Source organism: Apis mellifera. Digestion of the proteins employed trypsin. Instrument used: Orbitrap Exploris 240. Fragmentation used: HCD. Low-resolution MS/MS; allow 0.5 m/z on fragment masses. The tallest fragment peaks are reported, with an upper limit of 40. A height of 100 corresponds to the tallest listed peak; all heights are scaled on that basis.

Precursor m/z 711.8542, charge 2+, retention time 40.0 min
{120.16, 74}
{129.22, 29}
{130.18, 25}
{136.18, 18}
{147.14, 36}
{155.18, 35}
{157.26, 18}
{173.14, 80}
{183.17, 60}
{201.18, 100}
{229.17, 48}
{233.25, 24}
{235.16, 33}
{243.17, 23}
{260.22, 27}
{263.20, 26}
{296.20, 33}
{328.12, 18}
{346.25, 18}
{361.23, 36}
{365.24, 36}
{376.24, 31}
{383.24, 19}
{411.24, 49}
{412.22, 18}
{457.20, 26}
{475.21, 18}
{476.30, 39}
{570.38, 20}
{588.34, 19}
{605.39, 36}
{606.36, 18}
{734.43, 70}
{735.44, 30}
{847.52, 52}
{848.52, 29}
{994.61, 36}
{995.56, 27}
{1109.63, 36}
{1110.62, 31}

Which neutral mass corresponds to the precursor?
By the relation M = (m/z − 1.00728) × 2, M is 1421.694 Da.

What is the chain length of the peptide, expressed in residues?
Residue count: 12.

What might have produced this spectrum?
{"EALDFLEEDTIK": "99%"}

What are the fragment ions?
ion	m/z
y1+	147.14
y2+	260.22
y3+	361.23
y4+	476.30
y5+	605.39
y6+	734.43
y7+	847.52
y8+	994.61
y9+	1109.63
b2+	201.18
y1-H2O+	129.22
y2-NH3+	243.17
y5-NH3+	588.34
b2-H2O+	183.17
b3-H2O+	296.20
b4-H2O+	411.24
a2+	173.14
F immonium	120.16
b4-H2O+ isotope	412.22
y5+ isotope	606.36
y6+ isotope	735.44
y7+ isotope	848.52
y8+ isotope	995.56
y9+ isotope	1110.62